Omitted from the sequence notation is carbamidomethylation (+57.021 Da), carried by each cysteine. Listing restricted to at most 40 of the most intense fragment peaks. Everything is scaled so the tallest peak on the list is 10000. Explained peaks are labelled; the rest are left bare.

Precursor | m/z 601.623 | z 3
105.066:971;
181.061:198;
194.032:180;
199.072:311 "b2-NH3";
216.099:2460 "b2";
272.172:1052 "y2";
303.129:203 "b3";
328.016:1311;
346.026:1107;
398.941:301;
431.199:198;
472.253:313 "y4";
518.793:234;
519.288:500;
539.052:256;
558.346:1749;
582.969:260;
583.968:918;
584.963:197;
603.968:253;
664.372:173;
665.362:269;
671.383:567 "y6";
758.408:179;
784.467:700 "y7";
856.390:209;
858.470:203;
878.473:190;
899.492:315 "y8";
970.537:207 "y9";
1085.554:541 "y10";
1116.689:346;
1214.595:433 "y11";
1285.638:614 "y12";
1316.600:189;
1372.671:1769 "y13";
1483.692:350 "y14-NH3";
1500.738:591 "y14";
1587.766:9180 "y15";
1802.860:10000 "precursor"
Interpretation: SQSQSAEDADLAKAEPR (confidence 99%)
Molecular formula: C72H119N23O31
Theoretical neutral mass: 1801.8442 Da
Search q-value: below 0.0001
Precursor neutral mass: 1801.847 Da
Residues whose order the peaks leave open: S1-Q2, A12-K13, A14-E15, P16-R17

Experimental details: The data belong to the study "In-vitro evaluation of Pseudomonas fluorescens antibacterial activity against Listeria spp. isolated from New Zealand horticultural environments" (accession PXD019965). The analysed material came from Pseudomonas fluorescens. Sample details: material: cells; medium: BHI broth; time: 24 h growth; extract: whole-cell lysate, tryptic digest. enzyme=trypsin. The data come from TripleTOF 6600.